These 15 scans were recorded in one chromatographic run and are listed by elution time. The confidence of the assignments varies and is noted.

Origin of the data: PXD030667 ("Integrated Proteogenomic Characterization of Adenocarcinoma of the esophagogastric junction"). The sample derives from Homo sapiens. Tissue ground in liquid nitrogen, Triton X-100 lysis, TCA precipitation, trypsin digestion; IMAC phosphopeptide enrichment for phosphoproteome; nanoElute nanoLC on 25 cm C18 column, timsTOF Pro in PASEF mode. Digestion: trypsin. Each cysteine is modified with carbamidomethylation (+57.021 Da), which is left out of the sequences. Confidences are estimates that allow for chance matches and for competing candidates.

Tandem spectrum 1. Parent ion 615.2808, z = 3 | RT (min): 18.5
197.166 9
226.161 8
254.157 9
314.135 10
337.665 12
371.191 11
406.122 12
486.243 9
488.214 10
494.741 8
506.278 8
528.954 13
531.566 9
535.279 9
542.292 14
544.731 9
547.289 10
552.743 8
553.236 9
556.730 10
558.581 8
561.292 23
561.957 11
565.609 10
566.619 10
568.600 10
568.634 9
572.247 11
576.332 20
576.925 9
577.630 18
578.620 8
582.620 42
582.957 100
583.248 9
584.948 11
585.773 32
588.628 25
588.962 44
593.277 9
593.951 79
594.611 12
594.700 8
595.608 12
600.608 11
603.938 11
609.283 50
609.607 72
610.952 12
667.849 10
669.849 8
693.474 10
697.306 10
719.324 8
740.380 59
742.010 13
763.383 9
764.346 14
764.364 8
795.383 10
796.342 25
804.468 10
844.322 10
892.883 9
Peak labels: {"740.380": "y6", "585.773": "y10²⁺", "254.157": "b2", "337.665": "b5²⁺", "488.214": "b8²⁺", "552.743": "b9²⁺", "795.383": "y14-H3PO4²⁺", "576.332": "b5-H3PO4", "582.620": "prec-H3PO4³⁺", "593.951": "prec-CH4SO³⁺", "609.283": "prec-H2O³⁺", "609.607": "prec-NH3³⁺"}
Leading candidate: RPPRS(+79.97)PGM(+15.99)EPPFSHR (confidence 90%)
Error: -7.8 ppm
Intensity explained: 37%
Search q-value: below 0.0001
Protein match: Telomerase protein component 1 (TEP1, Q99973)
Protein's organism: Homo sapiens
Residues whose order the peaks leave open: R1-P2, P3-S5, P6-M8, P10-R15

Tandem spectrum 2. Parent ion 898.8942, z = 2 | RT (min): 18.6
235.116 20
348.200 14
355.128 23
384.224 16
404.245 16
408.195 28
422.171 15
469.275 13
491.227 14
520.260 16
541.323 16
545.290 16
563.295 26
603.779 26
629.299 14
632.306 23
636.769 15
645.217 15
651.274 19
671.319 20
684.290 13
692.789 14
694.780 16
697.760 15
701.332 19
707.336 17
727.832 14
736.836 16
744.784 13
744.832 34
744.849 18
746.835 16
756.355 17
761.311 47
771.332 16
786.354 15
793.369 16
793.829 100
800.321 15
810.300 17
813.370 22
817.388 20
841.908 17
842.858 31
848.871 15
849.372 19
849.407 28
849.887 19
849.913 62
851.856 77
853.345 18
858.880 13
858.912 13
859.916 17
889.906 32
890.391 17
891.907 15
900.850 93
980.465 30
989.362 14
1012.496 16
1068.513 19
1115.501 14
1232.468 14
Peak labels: {"408.195": "y3", "980.465": "y9", "793.829": "y14²⁺", "348.200": "b3", "563.295": "b5", "491.227": "y4-H2O", "744.849": "y14-H3PO4²⁺", "793.369": "y15-H3PO4²⁺", "545.290": "b5-H2O", "632.306": "b6-H3PO4", "849.913": "prec-H3PO4²⁺", "889.906": "prec-H2O²⁺", "890.391": "prec-NH3²⁺"}
Leading candidate: LPHSQS(+79.97)SPTVSSTCTK (confidence 40%); else LPHSQSS(+79.97)PTVSSTCTK (confidence 35%); else other (confidence 25%)

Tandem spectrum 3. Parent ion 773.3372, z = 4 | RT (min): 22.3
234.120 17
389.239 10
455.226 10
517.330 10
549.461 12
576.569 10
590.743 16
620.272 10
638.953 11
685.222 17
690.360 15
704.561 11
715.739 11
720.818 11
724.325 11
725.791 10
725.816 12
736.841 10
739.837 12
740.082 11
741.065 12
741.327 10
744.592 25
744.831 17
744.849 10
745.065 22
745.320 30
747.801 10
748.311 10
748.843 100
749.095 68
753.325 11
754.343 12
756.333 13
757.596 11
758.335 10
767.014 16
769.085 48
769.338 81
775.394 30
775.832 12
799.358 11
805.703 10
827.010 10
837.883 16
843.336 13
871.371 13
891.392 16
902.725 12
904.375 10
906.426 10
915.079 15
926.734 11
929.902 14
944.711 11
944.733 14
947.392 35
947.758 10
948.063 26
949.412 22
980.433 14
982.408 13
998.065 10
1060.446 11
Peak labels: {"389.239": "y3", "517.330": "y4", "799.358": "y6", "1060.446": "y8", "947.392": "y24³⁺", "745.065": "y25⁴⁺", "690.360": "b6", "906.426": "b8", "929.902": "b16²⁺", "620.272": "b16³⁺", "980.433": "b17²⁺", "748.843": "prec-H3PO4⁴⁺", "769.085": "prec-NH3⁴⁺", "745.320": "y25⁴⁺+i", "749.095": "prec-H3PO4⁴⁺+i", "769.338": "prec-NH3⁴⁺+i"}
Leading candidate: LHDNPLTDENKEHEADTANM(+15.99)S(+79.97)DKELK (confidence 90%)
Error: -2.8 ppm
Intensity explained: 43%
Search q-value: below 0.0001
Protein match: N-alpha-acetyltransferase 15, NatA auxiliary subunit (NAA15, Q9BXJ9)
Protein's organism: Homo sapiens
Residues whose order the peaks leave open: D3-L6, T7-D8, E9-D16, N19-M20, S21-D22, E24-K26

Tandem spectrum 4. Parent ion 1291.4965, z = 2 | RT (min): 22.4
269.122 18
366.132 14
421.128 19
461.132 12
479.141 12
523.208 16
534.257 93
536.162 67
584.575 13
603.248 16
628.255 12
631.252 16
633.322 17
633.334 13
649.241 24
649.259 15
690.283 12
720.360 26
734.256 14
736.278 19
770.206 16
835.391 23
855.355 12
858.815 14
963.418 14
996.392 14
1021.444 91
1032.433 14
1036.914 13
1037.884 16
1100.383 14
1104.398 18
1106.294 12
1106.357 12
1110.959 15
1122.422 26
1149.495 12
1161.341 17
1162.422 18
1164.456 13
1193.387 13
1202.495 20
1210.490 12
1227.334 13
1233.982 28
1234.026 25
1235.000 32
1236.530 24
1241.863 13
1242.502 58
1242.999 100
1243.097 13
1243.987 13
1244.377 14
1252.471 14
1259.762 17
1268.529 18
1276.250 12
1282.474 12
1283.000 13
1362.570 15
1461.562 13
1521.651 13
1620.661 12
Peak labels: {"534.257": "y5", "633.334": "y6", "720.360": "y7", "835.391": "y8", "1021.444": "y10", "1149.495": "y11", "1236.530": "y12", "421.128": "b4", "536.162": "b5", "649.241": "b6", "736.278": "b7", "1122.422": "b10", "1362.570": "y14-H3PO4", "1620.661": "y16-H3PO4", "1032.433": "y20-H3PO4²⁺", "631.252": "b6-H2O", "1104.398": "b10-H2O", "1162.422": "b11-NH3", "1242.502": "prec-H3PO4²⁺", "1282.474": "prec-H2O²⁺", "1283.000": "prec-NH3²⁺", "479.141": "int(TM(+15.99)DD)", "1242.999": "prec-H3PO4²⁺+i"}
Leading candidate: GTM(+15.99)DDISQEEGS(+79.97)SQGEDSVSGSQR (confidence 95%)
Error: +1.0 ppm
Intensity explained: 54%
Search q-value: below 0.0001
Protein match: Structural maintenance of chromosomes protein 1A (SMC1A, Q14683)
Protein's organism: Homo sapiens
Residues whose order the peaks leave open: G1-D4, Q8-E10, G11-S12, G15-E16, S20-R24

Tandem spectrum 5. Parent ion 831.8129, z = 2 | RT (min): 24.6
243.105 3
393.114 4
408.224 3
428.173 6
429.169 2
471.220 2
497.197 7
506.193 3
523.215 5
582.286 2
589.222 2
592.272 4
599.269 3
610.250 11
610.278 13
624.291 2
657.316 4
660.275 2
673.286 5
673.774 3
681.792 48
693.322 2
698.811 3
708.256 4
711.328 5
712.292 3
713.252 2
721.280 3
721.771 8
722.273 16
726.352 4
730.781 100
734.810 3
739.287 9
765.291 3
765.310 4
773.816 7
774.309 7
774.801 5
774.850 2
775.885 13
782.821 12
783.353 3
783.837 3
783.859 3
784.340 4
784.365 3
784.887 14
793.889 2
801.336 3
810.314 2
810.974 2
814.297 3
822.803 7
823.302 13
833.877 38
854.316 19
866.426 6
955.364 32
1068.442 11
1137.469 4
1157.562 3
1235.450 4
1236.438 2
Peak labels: {"523.215": "y4", "610.250": "y5", "739.287": "y6", "854.316": "y7", "955.364": "y8", "1068.442": "y9", "1235.450": "y10", "730.781": "y12²⁺", "428.173": "b4", "708.256": "b6", "506.193": "y4-NH3", "721.280": "y6-H2O", "722.273": "y6-NH3", "1137.469": "y10-H3PO4", "681.792": "y12-H3PO4²⁺", "721.771": "y12-H2O²⁺", "765.291": "y13-H2O²⁺", "497.197": "b5-H3PO4", "610.278": "b6-H3PO4", "711.328": "b7-H3PO4", "782.821": "prec-H3PO4²⁺", "822.803": "prec-H2O²⁺", "823.302": "prec-NH3²⁺", "393.114": "int(PQS(+79.97))"}
Leading candidate: DSPQS(+79.97)LTDESCSEK (confidence 99%)
Error: -0.9 ppm
Intensity explained: 66%
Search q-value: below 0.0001
Protein match: Melanophilin (MLPH, Q9BV36)
Protein's organism: Homo sapiens
Residues whose order the peaks leave open: D1-S2, P3-Q4, C11-K14

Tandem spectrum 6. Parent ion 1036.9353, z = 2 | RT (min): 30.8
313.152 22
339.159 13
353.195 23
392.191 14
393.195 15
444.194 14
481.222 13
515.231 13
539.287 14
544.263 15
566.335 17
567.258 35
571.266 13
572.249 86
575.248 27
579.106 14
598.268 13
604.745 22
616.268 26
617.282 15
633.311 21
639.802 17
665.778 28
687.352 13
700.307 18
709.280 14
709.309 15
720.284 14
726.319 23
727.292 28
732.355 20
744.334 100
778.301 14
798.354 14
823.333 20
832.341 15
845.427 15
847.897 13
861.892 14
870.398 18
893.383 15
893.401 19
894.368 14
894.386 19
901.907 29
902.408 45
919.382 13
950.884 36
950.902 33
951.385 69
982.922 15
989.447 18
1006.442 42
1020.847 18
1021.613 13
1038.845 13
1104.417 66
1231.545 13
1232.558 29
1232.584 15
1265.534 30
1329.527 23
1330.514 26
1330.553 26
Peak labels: {"393.195": "y3", "567.258": "y5", "727.292": "y6", "1104.417": "y9", "1329.527": "y11", "823.333": "y14²⁺", "950.884": "y17²⁺", "616.268": "b7", "744.334": "b8", "709.280": "y6-H2O", "1006.442": "y9-H3PO4", "1231.545": "y11-H3PO4", "1265.534": "y11-CH4SO", "720.284": "y12-H2O²⁺", "901.907": "y17-H3PO4²⁺", "598.268": "b7-H2O", "726.319": "b8-H2O", "313.152": "int(PSAG)", "444.194": "int(PSAGM)", "572.249": "int(PSAGMQ)", "902.408": "y17-H3PO4²⁺+i", "951.385": "y17²⁺+i"}
Leading candidate: TAPSAGMQPQPS(+79.97)LCSSAM(+15.99)R (confidence 85%); else other (confidence 15%)
Error: +1.6 ppm
Intensity explained: 51%
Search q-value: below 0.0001
Protein match: Calcium/calmodulin-dependent protein kinase type II subunit gamma (CAMK2G, Q13555)
Protein's organism: Homo sapiens
Residues whose order the peaks leave open: T1-A2, P3-A5, G6-M7, P9-Q10, P11-L13, A17-R19

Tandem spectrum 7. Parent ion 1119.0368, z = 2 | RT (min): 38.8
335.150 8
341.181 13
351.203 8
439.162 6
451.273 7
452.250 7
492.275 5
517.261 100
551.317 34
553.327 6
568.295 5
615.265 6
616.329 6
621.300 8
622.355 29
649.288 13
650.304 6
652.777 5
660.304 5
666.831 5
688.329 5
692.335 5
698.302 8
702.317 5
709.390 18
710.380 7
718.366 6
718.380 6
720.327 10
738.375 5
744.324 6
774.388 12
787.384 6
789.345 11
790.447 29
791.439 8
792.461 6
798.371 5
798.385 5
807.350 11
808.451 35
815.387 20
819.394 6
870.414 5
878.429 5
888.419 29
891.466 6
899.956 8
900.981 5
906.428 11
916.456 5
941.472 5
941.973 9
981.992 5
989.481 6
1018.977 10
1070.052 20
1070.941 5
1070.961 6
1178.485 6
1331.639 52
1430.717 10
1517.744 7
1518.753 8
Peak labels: {"517.261": "y5", "616.329": "y6", "774.388": "y8", "989.481": "y10", "1331.639": "y14", "1430.717": "y15", "1517.744": "y16", "899.956": "y19²⁺", "1018.977": "y21²⁺", "439.162": "b4", "649.288": "b6", "720.327": "b7", "807.350": "b8", "906.428": "b9", "891.466": "y19-NH3²⁺", "941.472": "y20-H3PO4²⁺", "341.181": "b4-H3PO4", "551.317": "b6-H3PO4", "622.355": "b7-H3PO4", "702.317": "b7-H2O", "709.390": "b8-H3PO4", "789.345": "b8-H2O", "808.451": "b9-H3PO4", "888.419": "b9-H2O", "621.300": "a6", "692.335": "a7", "878.429": "a9", "1070.052": "prec-H3PO4²⁺", "941.973": "y20-H3PO4²⁺+i", "1518.753": "y16+i"}
Leading candidate: TVGT(+79.97)PIASVPGSTNTGTVPGSEK (confidence 98%)
Error: -1.5 ppm
Intensity explained: 68%
Protein match: 26S proteasome non-ATPase regulatory subunit 1 (PSMD1, Q99460)
Protein's organism: Homo sapiens
Residues whose order the peaks leave open: T1-V2, G3-T4, P5-I6, P10-T13, N14-T15, G16-T17, P19-K23

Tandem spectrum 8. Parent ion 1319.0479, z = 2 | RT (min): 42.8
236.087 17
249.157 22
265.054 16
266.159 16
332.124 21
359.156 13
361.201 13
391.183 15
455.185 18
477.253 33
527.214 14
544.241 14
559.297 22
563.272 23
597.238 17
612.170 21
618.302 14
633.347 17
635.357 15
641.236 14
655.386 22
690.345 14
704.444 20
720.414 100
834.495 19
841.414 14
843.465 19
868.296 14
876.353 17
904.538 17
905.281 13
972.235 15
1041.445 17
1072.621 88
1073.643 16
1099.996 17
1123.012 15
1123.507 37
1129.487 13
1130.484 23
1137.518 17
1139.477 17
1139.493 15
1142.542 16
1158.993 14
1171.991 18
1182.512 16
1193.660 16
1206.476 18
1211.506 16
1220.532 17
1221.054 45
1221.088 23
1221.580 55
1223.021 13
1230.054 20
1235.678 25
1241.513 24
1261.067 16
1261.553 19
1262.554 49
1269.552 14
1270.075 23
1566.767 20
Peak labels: {"720.414": "y6", "904.538": "y8", "1072.621": "y10", "1235.678": "y11", "1566.767": "y14", "841.414": "y15²⁺", "1171.991": "y20-H3PO4²⁺", "1220.532": "y21-H3PO4²⁺", "544.241": "b5-H3PO4", "1270.075": "prec-H3PO4²⁺", "477.253": "int(PNHK)"}
Leading candidate: VPS(+79.97)YDS(+79.97)FDSEDYPAALPNHKPK (confidence 70%); else VPS(+79.97)YDSFDS(+79.97)EDYPAALPNHKPK (confidence 5%); else VPS(+79.97)Y(+79.97)DSFDSEDYPAALPNHKPK (confidence 5%); else other (confidence 20%)
Protein match: Protein C-ets-1 (ETS1, P14921)
Protein's organism: Homo sapiens

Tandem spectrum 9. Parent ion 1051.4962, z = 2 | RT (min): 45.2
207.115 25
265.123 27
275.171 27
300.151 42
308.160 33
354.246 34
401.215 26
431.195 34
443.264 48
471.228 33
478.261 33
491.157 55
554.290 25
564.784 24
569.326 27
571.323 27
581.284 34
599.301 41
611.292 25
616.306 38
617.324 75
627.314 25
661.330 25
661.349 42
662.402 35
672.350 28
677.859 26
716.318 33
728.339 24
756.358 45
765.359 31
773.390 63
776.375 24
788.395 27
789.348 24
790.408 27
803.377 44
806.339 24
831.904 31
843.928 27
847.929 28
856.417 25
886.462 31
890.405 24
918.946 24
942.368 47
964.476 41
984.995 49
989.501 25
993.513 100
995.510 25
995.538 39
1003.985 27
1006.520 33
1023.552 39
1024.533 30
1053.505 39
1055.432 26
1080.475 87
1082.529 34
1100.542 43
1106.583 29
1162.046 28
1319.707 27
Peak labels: {"275.171": "y3", "443.264": "y5", "617.324": "y7", "803.377": "y9", "300.151": "b3", "627.314": "b6-H3PO4"}
Leading candidate: LGELT(+79.97)MQLHPVADSSPAGAK (confidence 75%); else LGELTMQLHPVADSS(+79.97)PAGAK (confidence 10%); else other (confidence 15%)
Protein match: BPTF-associated chromatin complex component 1 (BACC1, Q8IXM2)
Protein's organism: Homo sapiens

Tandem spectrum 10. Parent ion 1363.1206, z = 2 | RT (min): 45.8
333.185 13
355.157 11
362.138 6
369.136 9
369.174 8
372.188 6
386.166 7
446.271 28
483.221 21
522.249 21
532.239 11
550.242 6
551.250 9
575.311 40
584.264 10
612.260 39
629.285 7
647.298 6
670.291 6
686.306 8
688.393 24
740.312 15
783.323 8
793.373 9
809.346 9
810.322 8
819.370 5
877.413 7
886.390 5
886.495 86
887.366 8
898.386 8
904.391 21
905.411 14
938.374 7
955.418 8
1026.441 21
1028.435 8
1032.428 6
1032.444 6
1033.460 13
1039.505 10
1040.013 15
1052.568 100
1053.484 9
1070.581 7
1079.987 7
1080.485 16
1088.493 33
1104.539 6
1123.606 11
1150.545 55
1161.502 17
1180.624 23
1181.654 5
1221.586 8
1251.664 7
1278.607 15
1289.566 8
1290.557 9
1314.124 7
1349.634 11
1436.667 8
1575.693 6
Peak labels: {"333.185": "y3", "446.271": "y4", "575.311": "y5", "688.393": "y6", "1575.693": "y13", "1150.545": "b10", "1314.124": "prec-H3PO4²⁺"}
Leading candidate: MQAQDVSVYKT(+79.97)DT(+79.97)VPTLIELTGR (confidence 25%); else MQAQDVSVYKTDT(+79.97)VPT(+79.97)LIELTGR (confidence 15%); else MQAQDVSVYKT(+79.97)DTVPT(+79.97)LIELTGR (confidence 10%); else other (confidence 50%)

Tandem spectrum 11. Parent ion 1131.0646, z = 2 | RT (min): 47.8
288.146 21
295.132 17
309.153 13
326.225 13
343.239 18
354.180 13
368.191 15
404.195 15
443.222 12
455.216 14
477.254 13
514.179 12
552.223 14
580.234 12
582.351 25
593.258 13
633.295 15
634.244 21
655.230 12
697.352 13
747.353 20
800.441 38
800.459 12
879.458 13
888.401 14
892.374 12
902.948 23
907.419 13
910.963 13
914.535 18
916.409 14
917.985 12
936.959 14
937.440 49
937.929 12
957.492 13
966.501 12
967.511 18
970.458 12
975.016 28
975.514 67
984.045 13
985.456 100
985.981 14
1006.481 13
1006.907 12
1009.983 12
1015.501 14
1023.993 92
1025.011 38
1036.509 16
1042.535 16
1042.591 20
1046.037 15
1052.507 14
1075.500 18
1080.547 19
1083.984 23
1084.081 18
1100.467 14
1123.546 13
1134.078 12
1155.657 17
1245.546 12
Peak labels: {"343.239": "y3", "800.459": "y7", "1042.591": "y9", "1155.657": "y10", "1023.993": "y17²⁺", "1080.547": "y18²⁺", "697.352": "b6", "582.351": "y5-H2O", "902.948": "y15-NH3²⁺", "975.016": "y17-H3PO4²⁺", "1015.501": "y17-NH3²⁺", "879.458": "b8-H3PO4", "910.963": "b16-H3PO4²⁺", "354.180": "int(PQQ)"}
Leading candidate: TLPQQES(+79.97)LEIELAEEKPVK (confidence 90%)
Error: -4.1 ppm
Intensity explained: 25%
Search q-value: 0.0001
Protein match: F-actin-uncapping protein LRRC16A (CARMIL1, Q5VZK9)
Protein's organism: Homo sapiens
Residues whose order the peaks leave open: P3-E6, S7-E9, E11-L12, A13-K16, P17-K19

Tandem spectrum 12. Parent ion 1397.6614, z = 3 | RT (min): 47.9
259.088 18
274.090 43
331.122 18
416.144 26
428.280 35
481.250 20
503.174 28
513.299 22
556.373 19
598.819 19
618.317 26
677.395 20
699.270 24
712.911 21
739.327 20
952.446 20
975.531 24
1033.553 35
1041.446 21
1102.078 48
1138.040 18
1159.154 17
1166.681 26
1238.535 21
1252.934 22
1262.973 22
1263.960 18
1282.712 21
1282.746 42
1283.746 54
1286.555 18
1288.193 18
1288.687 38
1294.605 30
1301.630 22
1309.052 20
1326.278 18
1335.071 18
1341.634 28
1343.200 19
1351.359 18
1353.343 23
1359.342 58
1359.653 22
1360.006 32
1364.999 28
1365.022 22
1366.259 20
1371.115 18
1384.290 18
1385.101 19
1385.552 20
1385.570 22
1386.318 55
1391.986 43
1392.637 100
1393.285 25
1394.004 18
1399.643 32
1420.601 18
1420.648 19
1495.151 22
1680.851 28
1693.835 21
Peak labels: {"428.280": "y4", "556.373": "y5", "1282.746": "y12", "677.395": "y13²⁺", "712.911": "y14²⁺", "1033.553": "y20²⁺", "1102.078": "y21²⁺", "1343.200": "y25-NH3²⁺", "1335.071": "b26-H3PO4²⁺", "1495.151": "b29-NH3²⁺", "1364.999": "prec-H3PO4³⁺", "1391.986": "prec-NH3³⁺", "331.122": "int(NSE)", "1283.746": "y12+i"}
Leading candidate: S(+79.97)SDTSSTSPLNSSASQEELHQDEGLVAAPIVSNSEKPIAK (confidence 30%); else SSDTSSTS(+79.97)PLNSSASQEELHQDEGLVAAPIVSNSEKPIAK (confidence 10%); else SSDTS(+79.97)STSPLNSSASQEELHQDEGLVAAPIVSNSEKPIAK (confidence 5%); else other (confidence 55%)

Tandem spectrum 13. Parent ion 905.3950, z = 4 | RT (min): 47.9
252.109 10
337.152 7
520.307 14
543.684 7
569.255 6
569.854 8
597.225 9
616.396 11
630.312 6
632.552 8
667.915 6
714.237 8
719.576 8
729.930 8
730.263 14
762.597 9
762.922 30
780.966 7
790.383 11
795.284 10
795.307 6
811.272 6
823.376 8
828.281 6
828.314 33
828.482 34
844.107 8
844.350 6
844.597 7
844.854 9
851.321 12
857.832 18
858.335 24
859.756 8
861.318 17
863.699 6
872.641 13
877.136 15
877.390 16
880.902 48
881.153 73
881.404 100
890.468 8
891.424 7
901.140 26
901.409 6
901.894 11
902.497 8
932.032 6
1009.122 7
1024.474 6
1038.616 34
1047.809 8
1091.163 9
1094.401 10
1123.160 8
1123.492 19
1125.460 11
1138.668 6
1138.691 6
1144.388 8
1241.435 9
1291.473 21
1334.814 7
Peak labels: {"616.396": "y5", "828.482": "y7", "1038.616": "y9", "1123.160": "y31³⁺", "252.109": "b2", "597.225": "b5", "543.684": "b10²⁺", "859.756": "b16²⁺", "719.576": "b20³⁺", "762.597": "b21³⁺", "1241.435": "b23²⁺", "851.321": "b9-H3PO4", "1094.401": "b21-H3PO4²⁺", "880.902": "prec-H3PO4⁴⁺", "901.140": "prec-NH3⁴⁺", "881.153": "prec-H3PO4⁴⁺+i", "881.404": "prec-H3PO4⁴⁺+2i", "1123.492": "y31³⁺+i"}
Leading candidate: NHETDGGS(+79.97)AHGDDDDDGPHFEPVVPLPDKIEVK (confidence 80%); else NHET(+79.97)DGGSAHGDDDDDGPHFEPVVPLPDKIEVK (confidence 5%)
Protein match: E3 SUMO-protein ligase RanBP2 (RANBP2, P49792)
Protein's organism: Homo sapiens

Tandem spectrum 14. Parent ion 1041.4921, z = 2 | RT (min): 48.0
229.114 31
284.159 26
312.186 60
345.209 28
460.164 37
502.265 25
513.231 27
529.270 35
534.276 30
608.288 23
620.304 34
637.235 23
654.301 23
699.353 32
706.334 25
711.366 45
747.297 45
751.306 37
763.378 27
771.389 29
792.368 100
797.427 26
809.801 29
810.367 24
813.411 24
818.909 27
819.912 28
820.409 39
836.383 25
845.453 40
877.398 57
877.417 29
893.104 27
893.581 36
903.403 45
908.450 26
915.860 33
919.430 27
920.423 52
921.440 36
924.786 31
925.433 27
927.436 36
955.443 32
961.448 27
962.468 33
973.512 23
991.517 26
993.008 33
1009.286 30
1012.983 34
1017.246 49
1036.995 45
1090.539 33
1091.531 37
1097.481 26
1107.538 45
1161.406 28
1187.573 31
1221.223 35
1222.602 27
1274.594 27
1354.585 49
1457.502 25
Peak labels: {"608.288": "y5", "792.368": "y7", "920.423": "y8", "1090.539": "y10", "1187.573": "y11", "1354.585": "y12", "927.436": "y17²⁺", "229.114": "b2", "903.403": "y8-NH3"}
Leading candidate: EVTPLTSS(+79.97)PGIQPSCGMIK (confidence 50%); else EVT(+79.97)PLTSSPGIQPSCGMIK (confidence 15%); else EVTPLT(+79.97)SSPGIQPSCGMIK (confidence 10%); else EVTPLTS(+79.97)SPGIQPSCGMIK (confidence 10%)
Protein match: Proline-serine-threonine phosphatase-interacting protein 1 (PSTPIP1, O43586)
Protein's organism: Homo sapiens

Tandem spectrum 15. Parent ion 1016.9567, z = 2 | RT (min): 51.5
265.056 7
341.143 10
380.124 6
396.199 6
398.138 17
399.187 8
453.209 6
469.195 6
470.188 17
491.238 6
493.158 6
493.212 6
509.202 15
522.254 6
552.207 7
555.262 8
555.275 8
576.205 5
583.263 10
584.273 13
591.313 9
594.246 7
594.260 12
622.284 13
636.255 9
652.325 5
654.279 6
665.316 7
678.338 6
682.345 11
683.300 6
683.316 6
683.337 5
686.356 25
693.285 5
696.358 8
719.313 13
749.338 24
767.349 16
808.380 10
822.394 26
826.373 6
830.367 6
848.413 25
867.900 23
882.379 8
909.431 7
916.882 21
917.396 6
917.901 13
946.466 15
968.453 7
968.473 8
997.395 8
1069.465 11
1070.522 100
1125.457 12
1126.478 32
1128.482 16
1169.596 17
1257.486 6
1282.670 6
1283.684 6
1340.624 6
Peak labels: {"509.202": "y4", "622.284": "y5", "808.380": "y7", "909.431": "y8", "1069.465": "y9", "1126.478": "y10", "1340.624": "y12", "916.882": "y16²⁺", "693.285": "b6", "867.900": "y16-H3PO4²⁺", "696.358": "b7-H3PO4"}
Leading candidate: SLPS(+79.97)VETLGCTSVICSDK (confidence 85%); else S(+79.97)LPSVETLGCTSVICSDK (confidence 10%)
Error: +4.6 ppm
Intensity explained: 20%
Residues whose order the peaks leave open: S1-L2, P3-E6, T7-L8, S12-V13, C15-K18